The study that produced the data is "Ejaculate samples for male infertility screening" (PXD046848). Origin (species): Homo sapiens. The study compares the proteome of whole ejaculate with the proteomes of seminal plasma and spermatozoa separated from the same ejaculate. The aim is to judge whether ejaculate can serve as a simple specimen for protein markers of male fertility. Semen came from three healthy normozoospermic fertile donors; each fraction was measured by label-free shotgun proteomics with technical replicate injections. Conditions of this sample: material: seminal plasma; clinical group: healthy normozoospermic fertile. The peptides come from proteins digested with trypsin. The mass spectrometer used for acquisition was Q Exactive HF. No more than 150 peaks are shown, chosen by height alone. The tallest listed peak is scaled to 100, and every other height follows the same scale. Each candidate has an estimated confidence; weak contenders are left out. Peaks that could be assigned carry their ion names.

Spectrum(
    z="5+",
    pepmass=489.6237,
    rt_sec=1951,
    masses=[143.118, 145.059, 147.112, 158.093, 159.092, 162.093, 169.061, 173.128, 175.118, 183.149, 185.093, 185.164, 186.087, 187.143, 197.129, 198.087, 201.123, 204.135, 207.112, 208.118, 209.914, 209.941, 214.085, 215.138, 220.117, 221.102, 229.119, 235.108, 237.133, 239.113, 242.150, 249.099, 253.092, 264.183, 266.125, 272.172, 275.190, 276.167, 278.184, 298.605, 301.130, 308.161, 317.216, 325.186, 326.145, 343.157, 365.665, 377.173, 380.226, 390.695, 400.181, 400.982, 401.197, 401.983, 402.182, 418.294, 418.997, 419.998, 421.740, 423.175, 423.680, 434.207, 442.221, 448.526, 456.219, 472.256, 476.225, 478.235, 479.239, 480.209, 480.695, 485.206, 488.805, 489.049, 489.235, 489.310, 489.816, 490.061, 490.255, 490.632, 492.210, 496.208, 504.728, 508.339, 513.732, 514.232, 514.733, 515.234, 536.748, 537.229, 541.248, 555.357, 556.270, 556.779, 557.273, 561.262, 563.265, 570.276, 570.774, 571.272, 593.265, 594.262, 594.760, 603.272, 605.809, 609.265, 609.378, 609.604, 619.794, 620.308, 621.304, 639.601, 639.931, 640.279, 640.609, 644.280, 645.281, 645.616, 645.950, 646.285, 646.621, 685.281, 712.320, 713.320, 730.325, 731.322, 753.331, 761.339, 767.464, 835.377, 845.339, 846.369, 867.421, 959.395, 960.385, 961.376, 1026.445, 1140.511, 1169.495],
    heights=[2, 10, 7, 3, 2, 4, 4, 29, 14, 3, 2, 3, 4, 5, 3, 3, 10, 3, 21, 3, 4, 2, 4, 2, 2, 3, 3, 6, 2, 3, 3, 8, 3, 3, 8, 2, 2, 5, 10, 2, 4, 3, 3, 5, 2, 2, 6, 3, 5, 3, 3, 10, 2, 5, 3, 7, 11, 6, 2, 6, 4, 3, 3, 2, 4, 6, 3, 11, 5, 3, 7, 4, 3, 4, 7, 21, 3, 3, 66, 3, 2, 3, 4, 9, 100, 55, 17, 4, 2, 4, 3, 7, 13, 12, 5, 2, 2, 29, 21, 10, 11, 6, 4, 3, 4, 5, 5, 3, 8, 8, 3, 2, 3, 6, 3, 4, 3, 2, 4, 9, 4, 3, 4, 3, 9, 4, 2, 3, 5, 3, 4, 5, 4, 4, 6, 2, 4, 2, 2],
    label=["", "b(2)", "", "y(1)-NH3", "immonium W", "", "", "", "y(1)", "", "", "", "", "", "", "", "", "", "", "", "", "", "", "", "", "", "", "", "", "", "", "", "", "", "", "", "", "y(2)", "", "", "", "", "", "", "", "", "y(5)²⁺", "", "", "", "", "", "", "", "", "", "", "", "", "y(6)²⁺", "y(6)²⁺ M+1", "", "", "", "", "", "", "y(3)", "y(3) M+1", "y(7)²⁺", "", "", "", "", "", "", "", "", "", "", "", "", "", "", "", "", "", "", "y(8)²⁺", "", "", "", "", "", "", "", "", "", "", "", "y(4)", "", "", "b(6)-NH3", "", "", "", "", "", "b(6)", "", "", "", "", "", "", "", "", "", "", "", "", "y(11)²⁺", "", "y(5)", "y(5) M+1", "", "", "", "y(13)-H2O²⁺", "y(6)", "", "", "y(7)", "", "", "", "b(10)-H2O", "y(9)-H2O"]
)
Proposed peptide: GSFSIQHTYHVDINDHDW[Oxidation]TR 0.90
Modifications: oxidation on W18
Formula: C107H150N32O35
Monoisotopic mass: 2443.0941 Da
Error: -4.9 ppm
Matched intensity: 13%
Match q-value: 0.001
Protein match: Semenogelin-2 (SEMG2, Q02383)
Location: 61-80
Taxon: Homo sapiens
Stretches of unproven order: G1-S2, F3-Q6, H7-Y9, H10-D12